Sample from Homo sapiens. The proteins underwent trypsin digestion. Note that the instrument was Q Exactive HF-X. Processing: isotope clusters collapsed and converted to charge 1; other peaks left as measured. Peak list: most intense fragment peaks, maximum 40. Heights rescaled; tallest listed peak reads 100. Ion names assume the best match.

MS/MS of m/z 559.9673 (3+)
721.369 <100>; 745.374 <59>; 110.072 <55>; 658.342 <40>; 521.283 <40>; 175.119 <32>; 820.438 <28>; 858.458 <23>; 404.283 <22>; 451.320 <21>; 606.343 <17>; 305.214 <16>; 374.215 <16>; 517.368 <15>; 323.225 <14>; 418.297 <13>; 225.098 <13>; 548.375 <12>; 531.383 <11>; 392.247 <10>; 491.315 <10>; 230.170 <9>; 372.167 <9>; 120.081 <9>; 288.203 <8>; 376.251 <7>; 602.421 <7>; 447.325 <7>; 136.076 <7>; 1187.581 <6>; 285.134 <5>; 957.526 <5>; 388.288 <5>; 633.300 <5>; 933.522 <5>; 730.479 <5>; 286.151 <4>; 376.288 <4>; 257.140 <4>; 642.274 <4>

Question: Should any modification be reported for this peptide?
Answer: Yes, record a TMTpro tag on the N-terminus.

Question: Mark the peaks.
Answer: y1 at 175.119, y3 at 374.215, y4 at 521.283, y5 at 658.342, y6 at 745.374, y7 at 858.458, y8 at 957.526, y10 at 1187.581, b1 at 392.247, b2 at 491.315, b3 at 606.343, b4 at 721.369, b5 at 820.438, b6 at 933.522, y2-17 at 286.151, int SH at 225.098, int HF-28 at 257.140, int HF at 285.134, int SHF at 372.167, imm(H) at 110.072, imm(F) at 120.081, whole tag at 305.214

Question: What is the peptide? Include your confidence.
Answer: [+304.2071]-SVDDVLSHFAQR (confidence 99%)

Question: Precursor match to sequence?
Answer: -0.4 ppm, based on a calculated m/z of 559.9675.

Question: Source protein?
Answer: Dynein axonemal assembly factor 5 (DNAAF5, Q86Y56), residues 242 to 253.

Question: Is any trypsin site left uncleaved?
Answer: It has none.